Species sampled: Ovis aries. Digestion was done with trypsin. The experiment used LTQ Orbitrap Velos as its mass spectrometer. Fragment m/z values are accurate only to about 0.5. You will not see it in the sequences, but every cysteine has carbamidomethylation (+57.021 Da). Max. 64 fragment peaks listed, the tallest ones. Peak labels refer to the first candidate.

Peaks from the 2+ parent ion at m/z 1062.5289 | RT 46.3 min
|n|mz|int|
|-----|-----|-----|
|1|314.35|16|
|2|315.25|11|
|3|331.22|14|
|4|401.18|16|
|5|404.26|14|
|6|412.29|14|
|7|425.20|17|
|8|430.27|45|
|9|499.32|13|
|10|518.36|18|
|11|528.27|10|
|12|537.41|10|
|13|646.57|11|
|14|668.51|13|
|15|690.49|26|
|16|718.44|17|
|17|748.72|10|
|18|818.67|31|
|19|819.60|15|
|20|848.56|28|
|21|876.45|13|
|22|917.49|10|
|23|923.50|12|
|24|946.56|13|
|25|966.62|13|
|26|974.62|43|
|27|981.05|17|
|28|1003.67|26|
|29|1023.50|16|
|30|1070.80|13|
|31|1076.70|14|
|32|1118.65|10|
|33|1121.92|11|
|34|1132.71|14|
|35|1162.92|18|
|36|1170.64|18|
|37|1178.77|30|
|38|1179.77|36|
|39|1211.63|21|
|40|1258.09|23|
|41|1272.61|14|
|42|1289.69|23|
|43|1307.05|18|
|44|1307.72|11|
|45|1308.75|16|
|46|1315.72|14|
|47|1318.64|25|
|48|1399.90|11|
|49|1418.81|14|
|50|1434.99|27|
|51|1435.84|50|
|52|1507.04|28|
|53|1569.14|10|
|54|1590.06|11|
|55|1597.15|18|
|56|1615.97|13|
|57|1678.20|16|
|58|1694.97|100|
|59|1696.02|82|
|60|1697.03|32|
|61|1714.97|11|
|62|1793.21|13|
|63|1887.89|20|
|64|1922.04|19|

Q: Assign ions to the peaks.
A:
ion	m/z
y4	404.26
b3-18	412.29
b3	430.27
a4	499.32
y5	518.36
b5 or y7	690.49
b6	818.67
b6 13C	819.60
y9	917.49
b7	946.56
y10	974.62
b8	1003.67
b9-18	1132.71
y12	1178.77
a10	1179.77
y14 or b12	1434.99
y16	1694.97
y16 13C	1696.02

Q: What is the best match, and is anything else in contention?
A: KWDPYKQGFGNIATNAEGK
Confidence: 99%

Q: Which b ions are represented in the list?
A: b3, b6, b7 and b8.

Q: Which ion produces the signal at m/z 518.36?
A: m/z 518.36 is labelled y5, which refers to the last 5 residues (NAEGK), charge 1+.

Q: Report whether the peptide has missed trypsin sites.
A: 2: after K1 and K6.